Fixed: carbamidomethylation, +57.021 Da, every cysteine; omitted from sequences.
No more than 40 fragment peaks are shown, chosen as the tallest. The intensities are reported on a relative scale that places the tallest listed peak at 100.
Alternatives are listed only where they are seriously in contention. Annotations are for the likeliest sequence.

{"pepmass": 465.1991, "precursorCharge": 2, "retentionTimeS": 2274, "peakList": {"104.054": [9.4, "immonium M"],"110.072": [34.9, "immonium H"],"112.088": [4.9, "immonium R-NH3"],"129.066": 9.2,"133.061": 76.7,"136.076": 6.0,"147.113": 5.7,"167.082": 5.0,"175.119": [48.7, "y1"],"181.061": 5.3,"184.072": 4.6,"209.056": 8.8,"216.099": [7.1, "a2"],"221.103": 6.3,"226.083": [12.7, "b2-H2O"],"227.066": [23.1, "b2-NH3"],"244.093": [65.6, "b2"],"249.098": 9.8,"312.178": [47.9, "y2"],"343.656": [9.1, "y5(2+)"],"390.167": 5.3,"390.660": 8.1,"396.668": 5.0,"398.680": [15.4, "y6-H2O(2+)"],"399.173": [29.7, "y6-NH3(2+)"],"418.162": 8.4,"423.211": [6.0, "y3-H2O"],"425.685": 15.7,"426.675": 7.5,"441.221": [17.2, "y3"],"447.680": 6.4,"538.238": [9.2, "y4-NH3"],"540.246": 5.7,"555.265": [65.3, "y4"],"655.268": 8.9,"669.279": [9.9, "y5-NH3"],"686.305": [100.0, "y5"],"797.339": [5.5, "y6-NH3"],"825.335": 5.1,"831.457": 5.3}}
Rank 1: DQMNEHR
Confidence: 99%
Mods: none; Formula: C35H56N14O14S; Calculated mass: 928.3821 Da; Measured neutral mass: 928.384 Da; Stretches of unproven order: D1-Q2

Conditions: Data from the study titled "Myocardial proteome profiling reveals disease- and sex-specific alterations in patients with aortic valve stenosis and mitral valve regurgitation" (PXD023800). Sample species: Homo sapiens. Conditions of this sample: run type: pooled QC; method: Q Exactive HF-X, label-free data-dependent acquisition, unfractionated. Enzyme used for proteolysis: trypsin. Tandem mass spectra were obtained by HCD.